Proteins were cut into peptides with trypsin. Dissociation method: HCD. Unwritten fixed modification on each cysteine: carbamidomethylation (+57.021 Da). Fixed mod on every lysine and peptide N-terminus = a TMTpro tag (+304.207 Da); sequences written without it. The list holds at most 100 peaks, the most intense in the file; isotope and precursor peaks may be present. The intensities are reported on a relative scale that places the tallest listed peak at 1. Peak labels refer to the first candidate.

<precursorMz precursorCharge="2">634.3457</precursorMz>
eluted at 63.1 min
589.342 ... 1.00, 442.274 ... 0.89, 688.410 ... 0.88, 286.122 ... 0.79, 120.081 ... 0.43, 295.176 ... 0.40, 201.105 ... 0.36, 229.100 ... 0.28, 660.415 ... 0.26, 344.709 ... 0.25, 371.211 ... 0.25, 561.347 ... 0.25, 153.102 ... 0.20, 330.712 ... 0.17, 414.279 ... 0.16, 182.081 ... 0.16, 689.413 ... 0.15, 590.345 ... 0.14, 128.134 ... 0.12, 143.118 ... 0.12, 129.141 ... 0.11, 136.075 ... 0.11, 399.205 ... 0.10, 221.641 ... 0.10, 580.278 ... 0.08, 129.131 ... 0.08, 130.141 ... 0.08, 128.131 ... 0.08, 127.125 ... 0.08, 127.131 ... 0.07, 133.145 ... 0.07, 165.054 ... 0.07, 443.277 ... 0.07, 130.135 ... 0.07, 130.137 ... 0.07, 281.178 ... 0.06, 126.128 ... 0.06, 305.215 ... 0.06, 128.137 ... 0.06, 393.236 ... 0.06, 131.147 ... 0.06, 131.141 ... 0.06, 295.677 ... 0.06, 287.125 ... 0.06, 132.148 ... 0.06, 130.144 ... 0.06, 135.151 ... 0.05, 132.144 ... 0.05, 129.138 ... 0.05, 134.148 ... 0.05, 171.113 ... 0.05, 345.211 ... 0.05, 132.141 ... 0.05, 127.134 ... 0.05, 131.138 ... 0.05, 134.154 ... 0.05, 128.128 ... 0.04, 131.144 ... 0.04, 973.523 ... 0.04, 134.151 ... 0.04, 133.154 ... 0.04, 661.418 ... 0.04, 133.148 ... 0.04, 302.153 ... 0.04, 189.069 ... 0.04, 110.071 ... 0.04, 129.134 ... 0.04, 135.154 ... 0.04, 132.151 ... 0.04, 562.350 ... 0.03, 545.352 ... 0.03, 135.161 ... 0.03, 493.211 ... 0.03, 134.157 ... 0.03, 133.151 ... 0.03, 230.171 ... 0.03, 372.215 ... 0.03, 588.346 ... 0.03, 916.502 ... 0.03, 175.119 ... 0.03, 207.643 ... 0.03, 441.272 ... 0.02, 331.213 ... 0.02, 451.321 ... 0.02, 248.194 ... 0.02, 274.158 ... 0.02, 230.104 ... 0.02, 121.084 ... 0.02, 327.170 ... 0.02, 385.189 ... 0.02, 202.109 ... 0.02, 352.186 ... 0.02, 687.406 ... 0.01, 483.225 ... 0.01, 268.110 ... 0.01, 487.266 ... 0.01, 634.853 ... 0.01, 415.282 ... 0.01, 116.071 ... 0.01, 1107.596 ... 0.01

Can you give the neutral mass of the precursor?
Taking the proton mass 1.00728 off the m/z and then multiplying by 2 gives 1266.677 Da.

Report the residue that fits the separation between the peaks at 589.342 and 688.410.
The difference is 99.068, which corresponds to valine (V), residue mass 99.068.

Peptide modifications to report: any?
No, none to report.

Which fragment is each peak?
182.081 [y1]; 352.186 [y3]; 483.225 [y4]; 580.278 [y5]; 442.274 [b1]; 589.342 [b2]; 688.410 [b3]; 393.236 [b4(2+)]; 916.502 [b5]; 973.523 [b6]; 487.266 [b6(2+)]; 414.279 [a1]; 561.347 [a2]; 660.415 [a3]; 143.118 [int GL-CO]; 171.113 [int GL]; 189.069 [int MG]; 201.105 [int PM-CO]; 229.100 [int PM]; 286.122 [int PMG]; 302.153 [int MGL]; 385.189 [int VPMG]; 399.205 [int PMGL]; 110.071 [Imm-H]; 120.081 [Imm-F]; 136.075 [Imm-Y]; 305.215 [tag ion]; 126.128 [reporter ion]; 127.125 [reporter ion]; 127.131 [reporter ion]; 127.134 [reporter ion]; 128.128 [reporter ion]; 128.131 [reporter ion]; 128.134 [reporter ion]; 128.137 [reporter ion]; 129.131 [reporter ion]; 129.134 [reporter ion]; 129.138 [reporter ion]; 129.141 [reporter ion]; 130.135 [reporter ion]; 130.137 [reporter ion]; 130.141 [reporter ion]; 130.144 [reporter ion]; 131.138 [reporter ion]; 131.141 [reporter ion]; 131.144 [reporter ion]; 131.147 [reporter ion]; 132.141 [reporter ion]; 132.144 [reporter ion]; 132.148 [reporter ion]; 132.151 [reporter ion]; 133.145 [reporter ion]; 133.148 [reporter ion]; 133.151 [reporter ion]; 133.154 [reporter ion]; 134.148 [reporter ion]; 134.151 [reporter ion]; 134.154 [reporter ion]; 134.157 [reporter ion]; 135.151 [reporter ion]; 135.154 [reporter ion]; 135.161 [reporter ion]; 121.084 [Imm-F 13C]; 202.109 [int PM-CO 13C]; 230.104 [int PM 13C]; 287.125 [int PMG 13C]; 415.282 [a1 13C]; 443.277 [b1 13C]; 562.350 [a2 13C]; 590.345 [b2 13C]; 661.418 [a3 13C]; 689.413 [b3 13C]

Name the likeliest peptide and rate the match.
- HFVPMGLY, confident, 99%

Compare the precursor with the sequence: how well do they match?
That is an error of +1.0 ppm, since the calculated m/z is 634.3451.

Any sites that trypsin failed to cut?
No missed sites.

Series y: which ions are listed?
y1, y3, y4 and y5.

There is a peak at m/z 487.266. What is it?
The peak at m/z 487.266 comes from b6(2+), that is, the first 6 residues (HFVPMG), charge 2+.